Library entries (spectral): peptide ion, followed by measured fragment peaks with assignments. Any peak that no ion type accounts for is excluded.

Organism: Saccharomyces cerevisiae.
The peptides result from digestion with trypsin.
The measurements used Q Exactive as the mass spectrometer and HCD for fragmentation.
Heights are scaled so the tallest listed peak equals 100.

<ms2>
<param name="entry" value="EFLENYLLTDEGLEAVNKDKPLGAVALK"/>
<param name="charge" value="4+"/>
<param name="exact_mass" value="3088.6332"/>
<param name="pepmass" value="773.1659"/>
<mz>120.080 129.101 130.085 136.075 147.112 187.143 215.138 217.081 226.081 243.132 244.091 249.122 249.158 250.117 259.106 260.195 277.116 277.153 278.112 302.096 331.231 357.174 372.190 389.143 391.194 407.153 520.237 558.356 727.738 768.494 776.953 778.338 862.004 862.506 892.404 896.588 926.525 984.035 1026.048 1034.558 1091.107 1253.748</mz>
<intensity>62 35 9 90 25 9 34 21 18 73 24 100 30 24 17 18 48 10 23 17 17 27 39 22 30 18 9 22 9 48 21 20 32 56 9 17 33 31 17 74 54 16</intensity>
<annotation>"imm(F)" "y1-H2O" "y1-NH3" "imm(Y)" "y1" "int LT-CO" "int LT" "int TD" "int EN-H2O" "int LE" "int EN" "a2" "int YL-CO" "int NY-CO" "b2-H2O" "y2" "b2" "int YL" "int NY" "int DEG" "y3" "int LEN" "b3-H2O" "int ENY-H2O" "int NYL" "int ENY" "int LENY" "y6" "y21^3" "y8" "y15^2" "b6-H2O" "y17^2" "y17^2+i" "b7-NH3" "y9" "y18^2" "y19^2" "y20-NH3^2" "y20^2" "y21^2" "y12"</annotation>
</ms2>
Estimated confidence: 0.99

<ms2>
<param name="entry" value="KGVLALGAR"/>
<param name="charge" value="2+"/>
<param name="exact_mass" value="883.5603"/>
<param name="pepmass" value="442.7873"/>
<mz>129.102 143.118 157.097 157.133 158.092 168.113 169.097 171.112 175.119 185.128 185.165 186.123 213.159 229.129 242.149 246.155 257.196 267.181 268.165 270.181 285.191 286.151 303.177 341.218 370.280 398.276 399.235 416.261 433.781 434.274 469.312 487.298 600.382 699.452 756.471</mz>
<intensity>45 5 2 2 8 6 10 2 16 6 3 8 2 2 6 2 6 9 8 3 11 7 14 2 9 8 7 23 2 10 1 51 56 21 100</intensity>
<annotation>"int GV-CO" "int LG-CO" "int GV" "int LA-CO" "y1-NH3" "b2-H2O" "b2-NH3" "int LG" "y1" "int LA" "int VL-CO" "b2" "int VL" "y2-NH3" "int ALG" "y2" "a3" "b3-H2O" "b3-NH3" "int GVL" "b3" "y3-NH3" "y3" "int GVLA" "a4" "b4" "y4-NH3" "y4" "prec-H2O^2" "prec-NH3^2" "b5" "y5" "y6" "y7" "y8"</annotation>
</ms2>
Estimated confidence: 0.99

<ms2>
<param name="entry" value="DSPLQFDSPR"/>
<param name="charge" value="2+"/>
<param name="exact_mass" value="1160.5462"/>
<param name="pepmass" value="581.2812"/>
<mz>120.080 157.097 158.091 175.070 175.118 183.148 185.091 203.065 211.143 242.148 255.144 272.170 282.107 300.117 339.201 341.190 342.176 359.202 366.175 385.208 391.159 413.200 471.736 474.228 480.248 486.268 541.257 601.295 621.296 731.343 732.327 749.354 862.437 959.491</mz>
<intensity>1 1 1 15 10 59 1 6 30 4 9 13 26 6 22 1 4 57 8 1 1 5 5 22 27 1 1 4 65 13 18 100 39 22</intensity>
<annotation>"imm(F)" "int SP-CO" "y1-NH3" "a2" "y1" "int PL-CO" "int SP" "b2" "int PL" "int LQ" "y2-NH3" "y2" "b3-H2O" "b3" "int PLQ" "y3-H2O" "y3-NH3" "y3" "y6-H2O^2" "a4" "int QFD" "b4" "y8-NH3^2" "y4" "y8^2" "int PLQF" "b5" "int PLQFD" "y5" "y6-H2O" "y6-NH3" "y6" "y7" "y8"</annotation>
</ms2>
Estimated confidence: 0.99

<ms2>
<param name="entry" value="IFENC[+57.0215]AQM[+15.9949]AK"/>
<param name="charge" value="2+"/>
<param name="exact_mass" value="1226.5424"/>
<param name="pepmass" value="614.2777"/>
<mz>120.080 129.102 130.086 147.112 218.149 233.164 249.122 261.159 275.080 277.117 365.183 564.275 903.396 967.391</mz>
<intensity>80 13 6 11 7 100 11 25 6 5 11 12 8 10</intensity>
<annotation>"imm(F)" "y1-H2O" "y1-NH3" "y1" "y2" "a2" "int FE-CO" "b2" "int NC[+57.0215]" "int FE" "y3" "y5" "y8-CH4SO" "y8"</annotation>
</ms2>
Estimated confidence: 0.98